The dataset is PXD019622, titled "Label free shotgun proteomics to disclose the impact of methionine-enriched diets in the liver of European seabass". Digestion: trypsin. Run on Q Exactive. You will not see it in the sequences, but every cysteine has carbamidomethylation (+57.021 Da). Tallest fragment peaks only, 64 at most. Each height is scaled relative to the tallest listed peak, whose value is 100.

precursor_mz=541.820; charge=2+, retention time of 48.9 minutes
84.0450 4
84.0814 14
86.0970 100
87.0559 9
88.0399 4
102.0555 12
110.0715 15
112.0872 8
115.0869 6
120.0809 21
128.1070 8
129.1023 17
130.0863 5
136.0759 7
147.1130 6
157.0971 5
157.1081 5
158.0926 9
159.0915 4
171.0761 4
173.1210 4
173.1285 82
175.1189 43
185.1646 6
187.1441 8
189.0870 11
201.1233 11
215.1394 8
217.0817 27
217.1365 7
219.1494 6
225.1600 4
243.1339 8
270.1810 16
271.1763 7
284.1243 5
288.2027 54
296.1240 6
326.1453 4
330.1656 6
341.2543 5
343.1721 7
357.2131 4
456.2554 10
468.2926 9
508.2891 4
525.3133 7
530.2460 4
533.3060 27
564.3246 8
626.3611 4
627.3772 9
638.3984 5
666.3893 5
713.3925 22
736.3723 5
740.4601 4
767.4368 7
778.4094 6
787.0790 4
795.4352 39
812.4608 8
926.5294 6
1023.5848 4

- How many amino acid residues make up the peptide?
  It contains 9 residues.

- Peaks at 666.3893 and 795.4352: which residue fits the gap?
  Difference 129.0459, in line with glutamate (E) (residue mass 129.0426).

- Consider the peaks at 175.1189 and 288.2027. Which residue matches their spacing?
  They sit 113.0838 apart, and that matches leucine or isoleucine (L/I) (residue mass 113.0841).

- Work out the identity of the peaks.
    175.1189 y(1) +R
  288.2027 y(2) +L
  627.3772 y(5) +PLE
  740.4601 y(6) +I
  926.5294 y(8) +GE
  343.1721 b(3) +RGE
  456.2554 b(4) +I
  666.3893 b(6) +PL
  795.4352 b(7) +E
  157.1081 y(1)-H2O
  158.0926 y(1)-NH3
  271.1763 y(2)-NH3
  326.1453 b(3)-NH3
  778.4094 b(7)-NH3
  638.3984 a(6)
  767.4368 a(7)
  533.3060 precursor-NH3 2+
  215.1394 int. EI-CO
  243.1339 int. EI
  84.0450 immonium E-H2O
  86.0970 immonium L/I
  102.0555 immonium E
  112.0872 immonium R-NH3

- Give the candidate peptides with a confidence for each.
  RGEIPLELR (confidence 99%)

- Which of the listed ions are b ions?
  b3, b4, b6 and b7.

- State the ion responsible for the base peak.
  The ion immonium L/I gives the peak at m/z 86.0970; it corresponds to the immonium ion of leucine or isoleucine.

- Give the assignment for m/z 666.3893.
  m/z 666.3893 = b(6); the first 6 residues (RGEIPL), charge 1+.